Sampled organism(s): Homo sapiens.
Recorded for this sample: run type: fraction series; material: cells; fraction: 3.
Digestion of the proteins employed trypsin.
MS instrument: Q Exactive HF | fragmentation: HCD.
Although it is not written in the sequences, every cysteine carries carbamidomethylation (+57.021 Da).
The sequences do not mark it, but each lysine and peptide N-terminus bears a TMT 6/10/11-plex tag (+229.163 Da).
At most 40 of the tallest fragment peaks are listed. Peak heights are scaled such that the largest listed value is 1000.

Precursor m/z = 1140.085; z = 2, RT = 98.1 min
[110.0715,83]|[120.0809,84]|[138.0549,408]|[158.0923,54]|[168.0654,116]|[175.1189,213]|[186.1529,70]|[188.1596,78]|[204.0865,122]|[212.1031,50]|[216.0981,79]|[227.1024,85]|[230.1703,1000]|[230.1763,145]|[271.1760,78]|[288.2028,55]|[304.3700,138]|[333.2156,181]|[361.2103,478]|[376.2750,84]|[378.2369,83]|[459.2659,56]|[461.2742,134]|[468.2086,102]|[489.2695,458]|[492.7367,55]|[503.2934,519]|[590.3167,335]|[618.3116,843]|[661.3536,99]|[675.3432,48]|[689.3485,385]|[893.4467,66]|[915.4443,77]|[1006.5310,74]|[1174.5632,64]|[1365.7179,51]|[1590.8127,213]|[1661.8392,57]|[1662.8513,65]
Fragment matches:
175.12 y1 +R
288.20 y2 +L
503.29 y4 +TN
675.34 y6 +GD
893.45 y8 +FA
1006.53 y9 +I
1590.81 y15
361.21 b1 +M
489.27 b2 +Q
618.31 b3 +E
689.35 b4 +A
915.44 b6 +PE
1174.56 b9 +SAT
1661.84 b14
158.09 y1-NH3
271.18 y2-NH3
333.22 a1
461.27 a2
590.32 a3
661.35 a4
216.10 internal-TN
227.10 internal-PE
120.08 Imm-F
230.17 cleaved tag
1662.85 b14 iso1
Best hit: MQEAPESATVIFAGDTNLR (confidence 99%)
Modified residues: only the fixed ones | Molecular formula: C95[13C]4H160N25[15N]O33S | Calculated monoisotopic mass: 2278.1466 Da | Intensity explained: 78% | Backbone bonds with an ion: 13 of 18 | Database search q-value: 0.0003 | Source protein: Tyrosyl-DNA phosphodiesterase 2 (TDP2, O95551) | Location: 248-266 | Protein's organism: Homo sapiens | Measured neutral mass: 2278.155 Da